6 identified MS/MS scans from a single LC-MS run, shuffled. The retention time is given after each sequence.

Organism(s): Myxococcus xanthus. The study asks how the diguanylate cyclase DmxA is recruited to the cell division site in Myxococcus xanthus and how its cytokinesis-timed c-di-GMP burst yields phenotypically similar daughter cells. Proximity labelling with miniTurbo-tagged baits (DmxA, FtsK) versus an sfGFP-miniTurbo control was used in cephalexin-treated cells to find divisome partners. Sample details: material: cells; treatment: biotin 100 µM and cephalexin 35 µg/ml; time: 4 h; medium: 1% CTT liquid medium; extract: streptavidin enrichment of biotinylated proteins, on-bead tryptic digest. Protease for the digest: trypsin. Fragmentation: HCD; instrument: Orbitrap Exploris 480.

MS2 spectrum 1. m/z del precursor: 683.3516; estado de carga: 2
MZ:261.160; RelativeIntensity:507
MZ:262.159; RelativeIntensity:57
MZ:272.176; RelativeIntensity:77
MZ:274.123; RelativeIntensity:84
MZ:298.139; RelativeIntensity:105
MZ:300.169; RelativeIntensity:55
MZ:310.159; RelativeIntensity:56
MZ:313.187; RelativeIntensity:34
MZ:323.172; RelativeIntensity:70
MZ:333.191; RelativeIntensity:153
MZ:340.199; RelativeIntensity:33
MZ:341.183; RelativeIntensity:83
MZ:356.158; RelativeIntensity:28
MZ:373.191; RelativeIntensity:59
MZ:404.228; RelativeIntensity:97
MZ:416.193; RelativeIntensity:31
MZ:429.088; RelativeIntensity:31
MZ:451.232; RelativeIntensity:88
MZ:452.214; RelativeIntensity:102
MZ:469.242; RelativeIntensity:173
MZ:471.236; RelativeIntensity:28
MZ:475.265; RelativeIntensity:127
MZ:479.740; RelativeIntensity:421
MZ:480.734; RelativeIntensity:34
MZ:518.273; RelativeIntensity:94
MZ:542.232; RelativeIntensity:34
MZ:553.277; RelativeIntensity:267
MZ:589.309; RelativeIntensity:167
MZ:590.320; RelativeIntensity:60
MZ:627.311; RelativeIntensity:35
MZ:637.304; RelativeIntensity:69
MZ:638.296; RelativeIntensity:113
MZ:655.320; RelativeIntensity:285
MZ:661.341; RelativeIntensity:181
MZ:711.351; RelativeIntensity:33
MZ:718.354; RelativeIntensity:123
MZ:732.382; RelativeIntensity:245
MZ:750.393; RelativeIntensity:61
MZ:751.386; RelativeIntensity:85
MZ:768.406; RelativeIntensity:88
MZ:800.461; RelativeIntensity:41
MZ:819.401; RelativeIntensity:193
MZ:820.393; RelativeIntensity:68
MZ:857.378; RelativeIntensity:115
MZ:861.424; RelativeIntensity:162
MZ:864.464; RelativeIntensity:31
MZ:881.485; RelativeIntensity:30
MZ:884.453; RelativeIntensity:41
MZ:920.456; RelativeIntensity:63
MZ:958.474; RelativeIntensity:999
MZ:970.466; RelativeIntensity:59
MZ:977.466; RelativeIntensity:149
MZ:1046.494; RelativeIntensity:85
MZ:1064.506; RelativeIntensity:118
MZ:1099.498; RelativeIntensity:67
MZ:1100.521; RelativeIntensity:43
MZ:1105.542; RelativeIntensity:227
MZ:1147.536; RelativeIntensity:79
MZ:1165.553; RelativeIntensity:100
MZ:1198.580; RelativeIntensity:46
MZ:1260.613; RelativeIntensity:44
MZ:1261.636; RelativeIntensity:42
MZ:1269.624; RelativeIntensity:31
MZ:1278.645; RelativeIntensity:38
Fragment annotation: 261.160 [b2], 298.139 [internal PEA], 333.191 [y3], 404.228 [y4], 471.236 [y9-17(2+)], 475.265 [y5], 479.740 [y9(2+)], 553.277 [y10(2+)], 661.341 [y6], 732.382 [y7], 861.424 [y8], 958.474 [y9], 1105.542 [y10]
Assignment: FLFPEAWAAASR
Confidence: 99%
Runners-up: nothing close
RT (min): 33.1

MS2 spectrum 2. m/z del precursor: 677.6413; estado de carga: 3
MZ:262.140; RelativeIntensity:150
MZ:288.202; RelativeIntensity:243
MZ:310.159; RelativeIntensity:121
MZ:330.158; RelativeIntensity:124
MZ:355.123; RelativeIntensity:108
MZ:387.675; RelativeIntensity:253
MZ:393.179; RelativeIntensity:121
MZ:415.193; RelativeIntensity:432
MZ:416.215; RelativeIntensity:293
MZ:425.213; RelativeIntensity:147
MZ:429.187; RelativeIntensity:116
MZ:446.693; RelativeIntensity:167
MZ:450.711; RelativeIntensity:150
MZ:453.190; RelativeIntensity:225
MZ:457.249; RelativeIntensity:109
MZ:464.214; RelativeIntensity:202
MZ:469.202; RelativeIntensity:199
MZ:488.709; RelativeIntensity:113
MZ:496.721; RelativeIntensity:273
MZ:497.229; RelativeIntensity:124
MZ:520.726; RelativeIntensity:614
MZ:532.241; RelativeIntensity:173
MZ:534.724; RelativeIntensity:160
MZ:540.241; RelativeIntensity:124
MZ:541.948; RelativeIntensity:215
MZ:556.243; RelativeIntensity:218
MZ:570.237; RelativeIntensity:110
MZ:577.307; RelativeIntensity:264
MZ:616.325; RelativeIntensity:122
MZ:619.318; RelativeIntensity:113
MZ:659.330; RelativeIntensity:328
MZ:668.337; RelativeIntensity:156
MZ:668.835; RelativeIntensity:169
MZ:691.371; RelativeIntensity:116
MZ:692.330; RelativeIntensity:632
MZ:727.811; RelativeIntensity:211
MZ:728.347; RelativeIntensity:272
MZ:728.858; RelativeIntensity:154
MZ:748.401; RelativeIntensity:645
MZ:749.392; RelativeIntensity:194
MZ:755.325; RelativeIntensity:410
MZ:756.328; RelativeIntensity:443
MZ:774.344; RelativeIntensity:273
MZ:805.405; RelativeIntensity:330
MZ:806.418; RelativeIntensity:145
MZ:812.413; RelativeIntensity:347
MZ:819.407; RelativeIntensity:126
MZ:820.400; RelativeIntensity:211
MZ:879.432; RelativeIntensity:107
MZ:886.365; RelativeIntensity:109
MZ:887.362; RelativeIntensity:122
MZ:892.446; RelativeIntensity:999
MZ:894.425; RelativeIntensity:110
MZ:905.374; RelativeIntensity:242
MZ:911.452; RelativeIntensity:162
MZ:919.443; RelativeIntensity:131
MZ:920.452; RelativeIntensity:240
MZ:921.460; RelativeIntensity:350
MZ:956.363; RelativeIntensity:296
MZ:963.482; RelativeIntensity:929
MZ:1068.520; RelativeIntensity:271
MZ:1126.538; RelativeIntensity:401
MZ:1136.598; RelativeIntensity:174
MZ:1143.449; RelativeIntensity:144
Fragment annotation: 262.140 [y2], 330.158 [b6(2+)], 387.675 [b7(2+)], 393.179 [y3], 453.190 [b8(2+)], 457.249 [b4], 464.214 [y4], 534.724 [b9(2+)], 570.237 [b10(2+)], 577.307 [y5], 692.330 [y6], 727.811 [b13(2+)], 756.328 [b7-18], 774.344 [b7], 805.405 [y7], 887.362 [b8-18], 892.446 [y8], 905.374 [b8], 963.482 [y9], 1126.538 [y10]
Assignment: GRDKSDDMYASIDLAMDK
Confidence: 99%
Runners-up: nothing close
RT (min): 23.0

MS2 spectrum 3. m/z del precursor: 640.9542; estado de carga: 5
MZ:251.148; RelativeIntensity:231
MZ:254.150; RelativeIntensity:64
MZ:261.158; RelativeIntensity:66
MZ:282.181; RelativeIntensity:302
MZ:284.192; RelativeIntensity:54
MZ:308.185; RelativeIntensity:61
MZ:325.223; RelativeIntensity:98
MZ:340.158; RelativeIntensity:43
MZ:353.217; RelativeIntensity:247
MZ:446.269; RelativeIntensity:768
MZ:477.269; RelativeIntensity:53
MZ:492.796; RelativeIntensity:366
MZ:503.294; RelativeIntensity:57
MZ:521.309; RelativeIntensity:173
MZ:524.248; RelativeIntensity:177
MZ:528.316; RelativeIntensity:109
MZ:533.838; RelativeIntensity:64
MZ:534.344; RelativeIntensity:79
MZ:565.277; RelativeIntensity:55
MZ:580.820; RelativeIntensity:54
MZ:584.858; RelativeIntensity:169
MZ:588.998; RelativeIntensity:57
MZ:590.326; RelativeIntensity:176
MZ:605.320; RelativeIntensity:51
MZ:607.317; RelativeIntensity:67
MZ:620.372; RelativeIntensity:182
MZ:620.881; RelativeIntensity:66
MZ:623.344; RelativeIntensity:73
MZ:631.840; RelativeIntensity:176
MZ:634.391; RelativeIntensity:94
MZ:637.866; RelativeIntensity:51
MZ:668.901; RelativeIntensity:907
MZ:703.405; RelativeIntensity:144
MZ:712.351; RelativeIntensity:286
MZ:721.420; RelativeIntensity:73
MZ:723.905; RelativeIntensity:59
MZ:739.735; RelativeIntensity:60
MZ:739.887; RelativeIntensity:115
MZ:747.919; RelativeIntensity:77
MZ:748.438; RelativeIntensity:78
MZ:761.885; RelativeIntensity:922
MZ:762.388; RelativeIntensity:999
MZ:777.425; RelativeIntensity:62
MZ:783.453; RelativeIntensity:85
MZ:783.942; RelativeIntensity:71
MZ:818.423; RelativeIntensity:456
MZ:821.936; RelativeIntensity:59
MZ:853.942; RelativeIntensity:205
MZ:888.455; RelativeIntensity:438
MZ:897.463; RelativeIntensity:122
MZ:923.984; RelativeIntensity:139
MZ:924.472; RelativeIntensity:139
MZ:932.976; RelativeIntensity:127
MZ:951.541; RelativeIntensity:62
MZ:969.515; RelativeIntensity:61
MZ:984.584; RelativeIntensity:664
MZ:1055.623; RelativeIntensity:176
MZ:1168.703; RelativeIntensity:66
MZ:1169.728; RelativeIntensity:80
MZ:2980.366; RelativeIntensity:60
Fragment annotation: 251.148 [b2], 282.181 [internal PAL], 353.217 [internal APAL], 446.269 [y13(3+)], 492.796 [y9(2+)], 503.294 [y4], 521.309 [internal PALAPA], 524.248 [b5], 528.316 [y10(2+)], 584.858 [y11(2+)], 590.326 [y5], 620.372 [y12(2+)], 668.901 [y13(2+)], 703.405 [y6], 712.351 [b13(2+)], 739.735 [b22(3+)], 761.885 [b14(2+)], 762.388 [b14(2+)+i], 783.453 [y16(2+)], 818.423 [b15(2+)], 853.942 [b16(2+)], 888.455 [b17-18(2+)], 897.463 [b17(2+)], 923.984 [b18-18(2+)], 924.472 [b18-17(2+)], 932.976 [b18(2+)], 984.584 [y9], 1055.623 [y10], 1168.703 [y11]
Assignment: HISGEPFDVLRGDVIASAPALAPALLSEAKR
Confidence: 99%
Runners-up: nothing close
RT (min): 39.3

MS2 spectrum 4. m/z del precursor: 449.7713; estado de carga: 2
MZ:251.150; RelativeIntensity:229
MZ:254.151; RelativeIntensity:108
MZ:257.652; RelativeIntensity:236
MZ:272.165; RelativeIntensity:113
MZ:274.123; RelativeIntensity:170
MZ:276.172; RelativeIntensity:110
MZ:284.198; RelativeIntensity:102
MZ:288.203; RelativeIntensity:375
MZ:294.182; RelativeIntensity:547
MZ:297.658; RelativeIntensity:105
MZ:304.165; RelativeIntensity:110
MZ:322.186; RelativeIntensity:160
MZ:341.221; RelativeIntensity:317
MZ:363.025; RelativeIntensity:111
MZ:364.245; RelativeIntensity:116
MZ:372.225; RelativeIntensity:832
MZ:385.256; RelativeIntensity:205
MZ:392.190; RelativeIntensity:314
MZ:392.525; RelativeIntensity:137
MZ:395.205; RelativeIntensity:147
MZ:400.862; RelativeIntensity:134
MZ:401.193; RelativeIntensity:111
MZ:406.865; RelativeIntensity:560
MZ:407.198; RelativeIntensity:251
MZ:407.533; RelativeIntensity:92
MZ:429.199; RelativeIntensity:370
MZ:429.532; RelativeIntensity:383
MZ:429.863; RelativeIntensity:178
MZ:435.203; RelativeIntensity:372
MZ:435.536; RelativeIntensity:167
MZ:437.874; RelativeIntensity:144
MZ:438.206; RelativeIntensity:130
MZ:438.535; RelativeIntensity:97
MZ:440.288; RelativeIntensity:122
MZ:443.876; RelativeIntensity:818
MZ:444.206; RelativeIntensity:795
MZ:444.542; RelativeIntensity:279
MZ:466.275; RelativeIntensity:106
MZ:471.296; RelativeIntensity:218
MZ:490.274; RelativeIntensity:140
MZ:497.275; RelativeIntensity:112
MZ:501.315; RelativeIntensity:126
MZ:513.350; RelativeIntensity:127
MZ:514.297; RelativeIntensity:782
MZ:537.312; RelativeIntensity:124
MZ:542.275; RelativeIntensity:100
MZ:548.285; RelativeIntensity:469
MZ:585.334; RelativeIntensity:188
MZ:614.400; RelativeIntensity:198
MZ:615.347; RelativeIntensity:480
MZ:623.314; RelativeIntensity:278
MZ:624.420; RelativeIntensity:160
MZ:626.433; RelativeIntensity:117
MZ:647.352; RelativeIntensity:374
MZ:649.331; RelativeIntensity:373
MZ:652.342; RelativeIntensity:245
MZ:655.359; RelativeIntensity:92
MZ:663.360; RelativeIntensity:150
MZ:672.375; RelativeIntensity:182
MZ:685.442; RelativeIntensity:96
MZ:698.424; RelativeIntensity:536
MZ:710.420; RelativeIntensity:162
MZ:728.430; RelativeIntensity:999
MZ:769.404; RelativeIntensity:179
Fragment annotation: 257.652 [y4(2+)], 284.198 [b3], 288.203 [y2], 497.275 [y4-17], 514.297 [y4], 615.347 [y5], 710.420 [y6-18], 728.430 [y6]
Assignment: AVLTPELR
Confidence: 90%
Runners-up: nothing close
RT (min): 17.9

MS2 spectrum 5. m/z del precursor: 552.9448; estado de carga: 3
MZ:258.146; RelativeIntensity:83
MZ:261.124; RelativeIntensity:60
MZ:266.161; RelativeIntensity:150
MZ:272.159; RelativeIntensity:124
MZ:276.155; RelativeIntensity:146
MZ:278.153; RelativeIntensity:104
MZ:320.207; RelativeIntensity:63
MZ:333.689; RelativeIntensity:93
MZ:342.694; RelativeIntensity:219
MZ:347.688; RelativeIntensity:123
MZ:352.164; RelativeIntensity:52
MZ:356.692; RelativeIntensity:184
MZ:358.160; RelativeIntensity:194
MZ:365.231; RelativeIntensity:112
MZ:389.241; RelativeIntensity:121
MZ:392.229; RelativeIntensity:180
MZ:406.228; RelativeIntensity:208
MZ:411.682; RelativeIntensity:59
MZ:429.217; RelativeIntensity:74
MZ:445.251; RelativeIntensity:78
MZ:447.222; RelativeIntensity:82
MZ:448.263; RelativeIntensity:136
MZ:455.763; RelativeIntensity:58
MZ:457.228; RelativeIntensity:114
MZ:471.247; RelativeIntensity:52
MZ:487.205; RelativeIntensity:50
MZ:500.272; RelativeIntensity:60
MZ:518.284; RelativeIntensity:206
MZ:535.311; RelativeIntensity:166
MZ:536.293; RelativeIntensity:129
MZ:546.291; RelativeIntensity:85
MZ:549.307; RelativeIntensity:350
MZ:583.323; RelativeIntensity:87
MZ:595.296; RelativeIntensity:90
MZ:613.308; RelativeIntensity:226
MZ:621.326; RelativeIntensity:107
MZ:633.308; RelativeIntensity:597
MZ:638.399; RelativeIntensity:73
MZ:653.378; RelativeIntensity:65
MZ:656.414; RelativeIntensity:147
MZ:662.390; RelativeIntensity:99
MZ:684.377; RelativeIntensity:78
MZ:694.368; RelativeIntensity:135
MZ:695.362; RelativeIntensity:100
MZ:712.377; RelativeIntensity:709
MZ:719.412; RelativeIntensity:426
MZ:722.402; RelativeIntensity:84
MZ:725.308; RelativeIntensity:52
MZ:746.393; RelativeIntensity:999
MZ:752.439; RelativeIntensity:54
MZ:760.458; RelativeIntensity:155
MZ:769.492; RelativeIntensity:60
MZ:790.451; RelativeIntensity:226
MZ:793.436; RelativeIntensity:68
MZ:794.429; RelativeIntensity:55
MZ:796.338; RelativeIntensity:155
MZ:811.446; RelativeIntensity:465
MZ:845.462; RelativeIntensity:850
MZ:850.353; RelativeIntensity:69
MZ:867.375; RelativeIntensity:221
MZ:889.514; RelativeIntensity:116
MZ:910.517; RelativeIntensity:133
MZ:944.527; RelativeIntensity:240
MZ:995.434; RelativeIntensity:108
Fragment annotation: 261.124 [y2-17], 278.153 [y2], 448.263 [y4], 549.307 [y5], 662.390 [y6], 719.412 [y7], 725.308 [b7], 790.451 [y8], 796.338 [b8], 850.353 [b9-17], 867.375 [b9], 995.434 [b11]
Assignment: GNMGHLDAAAGITGLMK
Confidence: 99%
Runners-up: nothing close
Further peaks fit a co-eluting peptide: KHPYSVVVLDEIEK [z=3] - 266.161 [b2], 276.155 [y2], 389.241 [y3], 518.284 [y4], 613.308 [b5], 633.308 [y5], 712.377 [b6], 746.393 [y6], 811.446 [b7], 845.462 [y7], 910.517 [b8], 944.527 [y8]
RT (min): 26.1

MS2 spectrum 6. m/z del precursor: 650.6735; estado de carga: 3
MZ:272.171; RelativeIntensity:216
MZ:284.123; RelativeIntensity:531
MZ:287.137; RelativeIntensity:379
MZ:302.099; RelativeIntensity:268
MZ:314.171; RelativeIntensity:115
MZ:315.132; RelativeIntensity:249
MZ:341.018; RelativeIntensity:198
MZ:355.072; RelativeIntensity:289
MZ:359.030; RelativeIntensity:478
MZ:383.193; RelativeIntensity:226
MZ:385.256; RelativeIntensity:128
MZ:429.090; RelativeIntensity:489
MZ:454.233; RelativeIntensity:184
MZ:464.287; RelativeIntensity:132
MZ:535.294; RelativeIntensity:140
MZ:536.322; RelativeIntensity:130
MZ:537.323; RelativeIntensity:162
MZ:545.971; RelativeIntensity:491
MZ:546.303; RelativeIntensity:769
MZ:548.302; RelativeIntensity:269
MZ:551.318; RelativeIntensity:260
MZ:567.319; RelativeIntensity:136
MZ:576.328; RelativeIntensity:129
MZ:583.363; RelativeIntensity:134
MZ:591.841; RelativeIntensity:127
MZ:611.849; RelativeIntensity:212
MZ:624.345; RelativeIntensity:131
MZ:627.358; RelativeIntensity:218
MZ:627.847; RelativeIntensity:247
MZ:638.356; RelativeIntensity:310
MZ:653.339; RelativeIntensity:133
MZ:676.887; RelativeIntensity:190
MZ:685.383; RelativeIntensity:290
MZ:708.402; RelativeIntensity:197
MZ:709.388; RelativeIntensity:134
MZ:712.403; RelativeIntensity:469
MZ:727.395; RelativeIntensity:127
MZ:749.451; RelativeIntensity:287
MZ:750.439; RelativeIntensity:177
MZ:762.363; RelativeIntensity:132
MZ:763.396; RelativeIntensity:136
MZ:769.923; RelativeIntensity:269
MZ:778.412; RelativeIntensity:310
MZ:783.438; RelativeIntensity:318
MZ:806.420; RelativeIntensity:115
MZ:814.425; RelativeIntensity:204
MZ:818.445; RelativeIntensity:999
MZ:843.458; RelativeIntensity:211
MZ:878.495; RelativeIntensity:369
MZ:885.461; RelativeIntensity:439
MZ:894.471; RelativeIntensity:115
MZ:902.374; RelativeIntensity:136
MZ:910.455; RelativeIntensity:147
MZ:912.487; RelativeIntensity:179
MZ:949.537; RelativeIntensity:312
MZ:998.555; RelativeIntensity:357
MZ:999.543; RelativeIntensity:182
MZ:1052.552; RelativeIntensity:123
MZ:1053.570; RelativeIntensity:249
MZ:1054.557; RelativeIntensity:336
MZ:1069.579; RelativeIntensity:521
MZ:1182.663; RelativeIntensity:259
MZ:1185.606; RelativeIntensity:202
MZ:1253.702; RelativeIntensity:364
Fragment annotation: 272.171 [y2], 284.123 [internal GEP], 287.137 [a4], 314.171 [internal IAE], 315.132 [b4], 383.193 [internal PDAV], 385.256 [y3], 454.233 [internal PDAVA], 535.294 [y9(2+)], 567.319 [internal PDAVAL], 591.841 [y10(2+)], 627.358 [y11(2+)], 676.887 [y12(2+)], 685.383 [y5], 712.403 [y13(2+)], 769.923 [y14(2+)], 814.425 [y6], 818.445 [y15(2+)], 885.461 [y7], 998.555 [y8], 1052.552 [y9-17], 1069.579 [y9], 1182.663 [y10], 1253.702 [y11]
Assignment: AGGEPDAVALAIAEHYLPR
Confidence: 99%
Runners-up: nothing close
RT (min): 37.1